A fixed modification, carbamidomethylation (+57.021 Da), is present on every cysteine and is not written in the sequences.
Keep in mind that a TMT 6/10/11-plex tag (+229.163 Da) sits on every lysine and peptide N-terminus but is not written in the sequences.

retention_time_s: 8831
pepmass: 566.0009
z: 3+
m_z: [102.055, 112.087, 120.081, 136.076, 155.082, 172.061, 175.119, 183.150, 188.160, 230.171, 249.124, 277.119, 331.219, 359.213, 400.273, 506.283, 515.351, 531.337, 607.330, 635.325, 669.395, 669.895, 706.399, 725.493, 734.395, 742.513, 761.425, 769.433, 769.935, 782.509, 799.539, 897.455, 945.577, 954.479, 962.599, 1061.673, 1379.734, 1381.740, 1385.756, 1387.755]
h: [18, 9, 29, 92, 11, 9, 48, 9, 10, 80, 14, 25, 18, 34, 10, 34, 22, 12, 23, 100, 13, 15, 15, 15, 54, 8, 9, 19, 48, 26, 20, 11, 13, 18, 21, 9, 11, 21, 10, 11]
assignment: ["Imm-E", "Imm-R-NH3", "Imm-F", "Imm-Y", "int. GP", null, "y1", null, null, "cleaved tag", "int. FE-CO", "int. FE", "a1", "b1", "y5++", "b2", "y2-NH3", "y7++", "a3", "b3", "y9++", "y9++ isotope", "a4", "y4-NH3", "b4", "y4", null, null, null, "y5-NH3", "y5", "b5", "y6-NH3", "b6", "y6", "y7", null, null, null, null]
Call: EFEVYGPIKR
Match confidence: 99%
Modifications: only the fixed ones
Calculated mass: 1694.9761 Da
Error: +2.8 ppm
Matched intensity: 84%
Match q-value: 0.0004
Protein: U1 small nuclear ribonucleoprotein 70 kDa (Snrnp70, Q62376)
Order taken from the database: P7-K9

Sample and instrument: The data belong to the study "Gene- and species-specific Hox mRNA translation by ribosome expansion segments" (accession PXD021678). The sample material stems from Mus musculus. Sample conditions: strain: C3H/10T1/2; material: cell lysate; extract: 4xS1m aptamer RNA pulldown, RNase A eluate. Cleaved with trypsin. Fragment spectra were generated by HCD and measured on LTQ Orbitrap Elite.